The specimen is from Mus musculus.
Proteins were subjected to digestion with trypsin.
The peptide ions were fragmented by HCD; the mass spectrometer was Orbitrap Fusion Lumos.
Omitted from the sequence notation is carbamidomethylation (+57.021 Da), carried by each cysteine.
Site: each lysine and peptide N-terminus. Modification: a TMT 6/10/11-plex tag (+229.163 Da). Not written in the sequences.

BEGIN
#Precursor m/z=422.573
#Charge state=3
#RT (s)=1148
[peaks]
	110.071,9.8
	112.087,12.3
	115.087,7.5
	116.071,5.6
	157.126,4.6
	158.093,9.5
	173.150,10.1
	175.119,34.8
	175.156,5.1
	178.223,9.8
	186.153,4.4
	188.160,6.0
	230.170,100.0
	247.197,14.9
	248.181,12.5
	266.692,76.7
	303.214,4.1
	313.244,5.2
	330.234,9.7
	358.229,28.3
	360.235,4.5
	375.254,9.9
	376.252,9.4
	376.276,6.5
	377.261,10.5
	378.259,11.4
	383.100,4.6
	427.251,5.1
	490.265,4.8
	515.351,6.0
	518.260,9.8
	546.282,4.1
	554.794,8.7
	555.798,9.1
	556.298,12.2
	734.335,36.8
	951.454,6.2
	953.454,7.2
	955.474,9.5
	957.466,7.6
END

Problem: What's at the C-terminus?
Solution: K (lysine).

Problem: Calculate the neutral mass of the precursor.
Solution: The expression (m/z − 1.00728) × 3 evaluates to 1264.697 Da.

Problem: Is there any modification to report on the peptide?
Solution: Modifications to report: none.

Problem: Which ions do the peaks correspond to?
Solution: 112.09 = R-NH3 immonium | 230.17 = intact tag | 266.69 = y2++ | 330.23 = a2 | 358.23 = b2 | 376.28 = y1 | 427.25 = b3-H2O | 490.27 = y6++ | 515.35 = y2-NH3 | 734.34 = b5

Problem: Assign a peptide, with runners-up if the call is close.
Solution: GASCERK
How sure: 98%

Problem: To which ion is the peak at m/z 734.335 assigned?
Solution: m/z 734.335: b5, the first 5 residues (GASCE), charge 1+.

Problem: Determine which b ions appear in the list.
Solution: b2 and b5.

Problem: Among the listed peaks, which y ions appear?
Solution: y1, y2 and y6.